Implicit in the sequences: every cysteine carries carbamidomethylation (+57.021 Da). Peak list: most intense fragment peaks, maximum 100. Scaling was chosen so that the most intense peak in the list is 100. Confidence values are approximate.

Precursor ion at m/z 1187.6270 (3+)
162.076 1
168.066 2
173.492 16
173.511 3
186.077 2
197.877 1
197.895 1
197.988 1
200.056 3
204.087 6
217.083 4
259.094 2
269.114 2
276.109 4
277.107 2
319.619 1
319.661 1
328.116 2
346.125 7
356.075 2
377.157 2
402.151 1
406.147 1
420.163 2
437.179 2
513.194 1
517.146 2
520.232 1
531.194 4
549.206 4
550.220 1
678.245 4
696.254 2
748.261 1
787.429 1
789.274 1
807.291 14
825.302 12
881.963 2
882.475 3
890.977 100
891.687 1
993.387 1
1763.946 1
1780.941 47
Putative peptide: no peptide assigned
Neutral mass: 3559.859 Da

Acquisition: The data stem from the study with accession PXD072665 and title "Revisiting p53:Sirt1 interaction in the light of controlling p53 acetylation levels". In terms of species, the sample is from Homo sapiens. Experimental condition: material: recombinant acetylated p53 with Sirt1; genotype: p53 wild type (tetrameric), acetylated by p300; treatment: Sirt1 deacetylation with NAD+; time: 0 min after Sirt1 addition; extract: ArgC digest. Fragmentation | HCD.